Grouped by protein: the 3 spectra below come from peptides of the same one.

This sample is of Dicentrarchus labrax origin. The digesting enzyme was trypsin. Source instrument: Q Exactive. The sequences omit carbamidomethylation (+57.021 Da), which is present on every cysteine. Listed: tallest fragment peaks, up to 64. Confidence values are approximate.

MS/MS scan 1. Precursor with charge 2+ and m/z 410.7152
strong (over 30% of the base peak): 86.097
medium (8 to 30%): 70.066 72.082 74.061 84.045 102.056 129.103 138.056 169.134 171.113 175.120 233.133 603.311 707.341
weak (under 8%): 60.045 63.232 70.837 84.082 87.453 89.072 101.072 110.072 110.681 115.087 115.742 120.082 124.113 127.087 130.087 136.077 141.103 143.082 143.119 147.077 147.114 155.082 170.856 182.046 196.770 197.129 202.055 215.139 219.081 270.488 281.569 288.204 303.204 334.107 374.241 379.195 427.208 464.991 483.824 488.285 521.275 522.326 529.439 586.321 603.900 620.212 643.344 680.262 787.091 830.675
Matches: {"LGEM(ox)AGVK": "very high, 99%"}
What each peak is: 147.11 y1 +K; 303.20 y3 +GV; 374.24 y4 +A; 521.28 y5 +M(ox); 707.34 y7 +GE; 171.11 b2 +LG; 129.10 y1-H2O; 130.09 y1-NH3; 586.32 y6-CH4SO; 643.34 y7-CH4SO; 143.12 a2; 334.11 internal-GEM(ox); 72.08 imm(V); 84.05 imm(E-H2O); 84.08 imm(K-NH3); 86.10 imm(L/I); 102.06 imm(E)

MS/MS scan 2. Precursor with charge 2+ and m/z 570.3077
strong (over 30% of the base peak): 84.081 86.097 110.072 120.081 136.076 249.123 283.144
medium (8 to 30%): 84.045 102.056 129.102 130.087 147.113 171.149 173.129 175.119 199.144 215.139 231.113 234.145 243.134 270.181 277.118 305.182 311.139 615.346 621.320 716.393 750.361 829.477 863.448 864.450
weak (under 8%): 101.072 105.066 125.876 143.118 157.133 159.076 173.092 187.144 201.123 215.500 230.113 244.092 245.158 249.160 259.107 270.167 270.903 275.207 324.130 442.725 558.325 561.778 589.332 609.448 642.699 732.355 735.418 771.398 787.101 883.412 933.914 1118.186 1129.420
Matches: {"FYLTGPDAKK": "very high, 99%"}
What each peak is: 147.11 y1 +K; 275.21 y2 +K; 558.33 y5 +PDA; 615.35 y6 +G; 716.39 y7 +T; 829.48 y8 +L; 311.14 b2 +FY; 129.10 y1-H2O; 130.09 y1-NH3; 283.14 a2; 159.08 internal-TG; 187.14 internal-LT-CO; 215.14 internal-LT; 84.08 imm(K-NH3); 86.10 imm(L/I); 120.08 imm(F); 136.08 imm(Y)
Looks chimeric with: EFLESTQASK (2+), giving 234.15 y2; 277.12 b2; 305.18 y3; 621.32 y6; 750.36 y7; 863.45 y8

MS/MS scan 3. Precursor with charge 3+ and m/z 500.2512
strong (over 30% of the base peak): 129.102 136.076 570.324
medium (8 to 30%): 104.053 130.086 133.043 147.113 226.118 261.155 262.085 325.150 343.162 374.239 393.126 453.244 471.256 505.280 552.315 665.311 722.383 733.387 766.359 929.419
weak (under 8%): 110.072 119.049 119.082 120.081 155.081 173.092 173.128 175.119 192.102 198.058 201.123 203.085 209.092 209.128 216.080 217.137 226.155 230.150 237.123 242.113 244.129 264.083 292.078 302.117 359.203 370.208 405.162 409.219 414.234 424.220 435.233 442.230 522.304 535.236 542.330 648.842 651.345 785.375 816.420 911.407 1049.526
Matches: {"KPGSTVYTCMLNK": "very high, 99%"}
What each peak is: 147.11 y1 +K; 261.16 y2 +N; 374.24 y3 +L; 505.28 y4 +M; 665.31 y5 +C; 766.36 y6 +T; 929.42 y7 +Y; 226.16 b2 +KP; 370.21 b4 +GS; 471.26 b5 +T; 570.32 b6 +V; 733.39 b7 +Y; 129.10 y1-H2O; 130.09 y1-NH3; 244.13 y2-NH3; 911.41 y7-H2O; 209.13 b2-NH3; 453.24 b5-H2O; 552.32 b6-H2O; 816.42 b8-H2O; 542.33 a6; 155.08 internal-PG; 173.13 internal-TV-CO; 201.12 internal-TV; 242.11 internal-PGS; 262.09 internal-TC; 264.08 internal-CM-CO; 292.08 internal-CM; 343.16 internal-PGST; 393.13 internal-TCM; 405.16 internal-CML; 442.23 internal-PGSTV; 104.05 imm(M); 133.04 imm(C(cam)); 136.08 imm(Y)

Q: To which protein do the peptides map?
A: Sarcosine dehydrogenase, mitochondrial (sardh, A0A8C4NZ72).

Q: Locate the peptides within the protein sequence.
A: LGEMAGVK (275-282), FYLTGPDAKK (576-585), KPGSTVYTCMLNK (598-610).

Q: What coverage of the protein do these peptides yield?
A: Covered residues: 31/916 (3%).